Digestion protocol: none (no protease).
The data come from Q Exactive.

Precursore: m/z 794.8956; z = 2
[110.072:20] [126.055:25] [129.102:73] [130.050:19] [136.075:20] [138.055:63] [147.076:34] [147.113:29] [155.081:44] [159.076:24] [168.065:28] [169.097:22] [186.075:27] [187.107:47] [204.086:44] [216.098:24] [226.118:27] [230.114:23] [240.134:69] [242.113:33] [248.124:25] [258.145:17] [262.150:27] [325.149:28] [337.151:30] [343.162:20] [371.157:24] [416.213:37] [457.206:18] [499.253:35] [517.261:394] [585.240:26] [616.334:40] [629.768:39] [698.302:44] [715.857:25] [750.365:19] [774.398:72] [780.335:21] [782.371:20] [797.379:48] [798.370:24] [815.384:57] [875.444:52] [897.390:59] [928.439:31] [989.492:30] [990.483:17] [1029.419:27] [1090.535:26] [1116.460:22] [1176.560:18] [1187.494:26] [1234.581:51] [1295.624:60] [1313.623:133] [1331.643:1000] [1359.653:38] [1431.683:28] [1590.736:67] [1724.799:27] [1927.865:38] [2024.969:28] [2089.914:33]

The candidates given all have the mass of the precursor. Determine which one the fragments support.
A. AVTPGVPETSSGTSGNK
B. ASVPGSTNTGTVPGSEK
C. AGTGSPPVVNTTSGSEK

Choice B, ASVPGSTNTGTVPGSEK.

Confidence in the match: confident
Peak identities:
y(1)-H2O+ 129.10
y(1)+ 147.11
internal PG 155.08
b(2)+ 159.08
internal SV-H2O 169.10
internal SV 187.11
internal TN 216.10
b(3)-H2O+ 240.13
internal PGS 242.11
b(3)+ 258.15
internal PGST 343.16
internal PGSE 371.16
internal PGSTN 457.21
b(6)+ 499.25
y(5)+ 517.26
y(6)+ 616.33
y(15)++ 715.86
y(16)-H2O++ 750.37
y(8)+ 774.40
b(9)-H2O+ 797.38
b(9)-NH3+ 798.37
b(9)+ 815.38
y(9)+ 875.44
y(10)+ 989.49
y(11)+ 1090.54
y(13)+ 1234.58
b(15)-H2O+ 1295.62
b(15)+ 1313.62
y(14)+ 1331.64